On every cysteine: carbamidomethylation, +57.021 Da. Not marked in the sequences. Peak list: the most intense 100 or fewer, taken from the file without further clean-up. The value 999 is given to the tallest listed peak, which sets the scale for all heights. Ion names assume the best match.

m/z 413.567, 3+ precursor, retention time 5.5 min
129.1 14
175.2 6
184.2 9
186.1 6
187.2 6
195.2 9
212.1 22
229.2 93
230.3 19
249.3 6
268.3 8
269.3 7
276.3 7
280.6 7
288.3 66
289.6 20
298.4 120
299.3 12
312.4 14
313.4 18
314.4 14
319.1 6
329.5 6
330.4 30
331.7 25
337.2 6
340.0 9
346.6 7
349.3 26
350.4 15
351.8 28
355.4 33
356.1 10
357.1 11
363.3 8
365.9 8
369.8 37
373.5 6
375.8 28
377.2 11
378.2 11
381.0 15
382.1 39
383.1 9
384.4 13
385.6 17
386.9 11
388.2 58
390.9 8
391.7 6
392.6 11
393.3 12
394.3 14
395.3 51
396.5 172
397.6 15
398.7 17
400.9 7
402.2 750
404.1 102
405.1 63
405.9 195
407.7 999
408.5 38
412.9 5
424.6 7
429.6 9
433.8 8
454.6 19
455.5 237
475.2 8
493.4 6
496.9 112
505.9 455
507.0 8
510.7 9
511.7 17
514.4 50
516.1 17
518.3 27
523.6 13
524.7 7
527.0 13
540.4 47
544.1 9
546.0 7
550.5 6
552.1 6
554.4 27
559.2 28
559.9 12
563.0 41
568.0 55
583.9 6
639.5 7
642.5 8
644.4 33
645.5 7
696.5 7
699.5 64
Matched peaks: none made
Plausible peptides: no reliable match
Neutral mass: 1237.679 Da

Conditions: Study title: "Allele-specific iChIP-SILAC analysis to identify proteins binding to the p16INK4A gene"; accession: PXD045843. The sample was prepared from Homo sapiens. The sample: strain: HCT116; material: cells; treatment: anti-FLAG immunoprecipitation (iChIP of p16INK4A locus). Peptides were produced with trypsin as the protease. The spectra come from LTQ Orbitrap Velos, and fragmentation was by CID. Fragment masses are of low resolution, good to about 0.5 m/z.